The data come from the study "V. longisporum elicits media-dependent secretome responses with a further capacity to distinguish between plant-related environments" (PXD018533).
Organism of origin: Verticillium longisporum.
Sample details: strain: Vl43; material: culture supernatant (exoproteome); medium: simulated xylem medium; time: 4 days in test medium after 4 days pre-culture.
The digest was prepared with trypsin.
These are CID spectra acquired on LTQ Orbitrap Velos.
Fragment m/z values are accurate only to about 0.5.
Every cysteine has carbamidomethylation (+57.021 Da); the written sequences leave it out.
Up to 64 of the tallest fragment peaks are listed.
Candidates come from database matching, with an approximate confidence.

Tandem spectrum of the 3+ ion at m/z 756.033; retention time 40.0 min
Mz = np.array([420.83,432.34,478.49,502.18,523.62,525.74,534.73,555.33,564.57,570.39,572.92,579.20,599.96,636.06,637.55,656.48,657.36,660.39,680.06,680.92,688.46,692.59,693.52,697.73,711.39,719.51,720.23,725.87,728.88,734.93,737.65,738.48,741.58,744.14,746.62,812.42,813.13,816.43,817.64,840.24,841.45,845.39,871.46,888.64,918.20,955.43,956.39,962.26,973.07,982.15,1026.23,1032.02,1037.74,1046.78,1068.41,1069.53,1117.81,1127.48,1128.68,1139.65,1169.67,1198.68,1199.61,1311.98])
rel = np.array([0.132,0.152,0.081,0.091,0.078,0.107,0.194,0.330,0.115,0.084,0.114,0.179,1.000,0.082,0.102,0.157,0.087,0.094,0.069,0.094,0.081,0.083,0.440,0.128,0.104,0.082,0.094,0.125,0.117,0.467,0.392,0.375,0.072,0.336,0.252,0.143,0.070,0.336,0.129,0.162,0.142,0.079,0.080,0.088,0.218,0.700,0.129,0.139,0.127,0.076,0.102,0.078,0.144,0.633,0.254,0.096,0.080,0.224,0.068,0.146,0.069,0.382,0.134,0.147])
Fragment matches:
432.34: y3 +QER
579.20: y4 +M[+15.9949]
693.52: y6 +GG
840.24: y7 +M[+15.9949]
420.83: y7²⁺
955.43: y8 +D
478.49: y8²⁺
1068.41: y9 +I
534.73: y9²⁺
1139.65: y10 +A
570.39: y10²⁺
725.87: y13²⁺ +PTL
871.46: y15²⁺ +YQ
688.46: b7
816.43: b8 +Q
1127.48: b11 +PTL
564.57: b11²⁺
1198.68: b12 +A
599.96: b12²⁺
656.48: b13²⁺ +I
918.20: b18²⁺
982.15: b19²⁺ +Q
1046.78: b20²⁺ +E
555.33: b11-H2O²⁺
973.07: b19-H2O²⁺
1037.74: b20-H2O²⁺
660.39: a7
956.39: y8+i
1069.53: y9+i
1128.68: b11+i
1199.61: b12+i
Sequence: IPSAVGYQPTLAIDM[+15.9949]GGM[+15.9949]QER (confident)
Theoretical neutral mass: 2265.0770 Da
Bond coverage: 12 of 20
Precursor neutral mass: 2265.077 Da
Residues the ladder does not order: I1-G6, P9-L11